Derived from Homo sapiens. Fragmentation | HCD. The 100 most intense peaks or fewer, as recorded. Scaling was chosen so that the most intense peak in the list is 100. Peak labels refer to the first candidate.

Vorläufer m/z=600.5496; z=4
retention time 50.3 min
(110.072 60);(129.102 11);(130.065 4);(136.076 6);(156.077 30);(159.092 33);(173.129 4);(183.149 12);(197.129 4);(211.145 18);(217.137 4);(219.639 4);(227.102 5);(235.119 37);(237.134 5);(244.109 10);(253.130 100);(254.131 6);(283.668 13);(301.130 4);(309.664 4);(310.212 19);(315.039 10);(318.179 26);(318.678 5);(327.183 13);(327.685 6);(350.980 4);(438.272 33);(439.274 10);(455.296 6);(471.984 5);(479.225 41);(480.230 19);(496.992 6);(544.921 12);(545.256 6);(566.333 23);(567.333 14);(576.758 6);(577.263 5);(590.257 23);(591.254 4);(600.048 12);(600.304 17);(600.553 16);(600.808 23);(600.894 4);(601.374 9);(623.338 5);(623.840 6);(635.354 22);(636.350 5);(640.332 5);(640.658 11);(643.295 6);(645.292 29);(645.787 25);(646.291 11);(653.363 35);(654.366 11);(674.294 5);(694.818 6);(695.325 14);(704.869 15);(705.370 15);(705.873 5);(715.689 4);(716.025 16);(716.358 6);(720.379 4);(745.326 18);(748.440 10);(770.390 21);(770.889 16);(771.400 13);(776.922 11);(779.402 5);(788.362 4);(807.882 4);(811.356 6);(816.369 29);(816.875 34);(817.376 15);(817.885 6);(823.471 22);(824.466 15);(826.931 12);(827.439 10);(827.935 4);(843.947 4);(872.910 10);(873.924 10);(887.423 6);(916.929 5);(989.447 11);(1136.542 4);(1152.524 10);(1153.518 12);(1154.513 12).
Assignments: y1 +H (156.077), y2 +P (253.130), y4 +PE (479.225), y6 +HE (745.326), y8 +MI (989.447), y9 +Y (1152.524), y9++ (576.758), y10++ +H (645.292), y11++ +V (694.818), y13++ +GW (816.369), y14++ +L (872.910), y2-H2O (235.119), y5-H2O (590.257), int HYMI (545.256), imm. H (110.072), imm. Y (136.076), imm. W (159.092), y2 M+1 (254.131), y4 M+1 (480.230), y9++ M+1 (577.263), y10++ M+1 (645.787), y10++ M+2 (646.291), y13++ M+1 (816.875), y13++ M+2 (817.376), y13++ M+3 (817.885), y9 M+1 (1153.518), y9 M+2 (1154.513)
Candidate: (ac)-LGVQQSLGWVHYMIHEPEPH, probable
Formula: C110H159N29O30S | Theoretical neutral mass: 2398.1528 Da | Share of listed intensity explained: 44% | Bonds covered: 10 of 19 | Precursor neutral mass: 2398.169 Da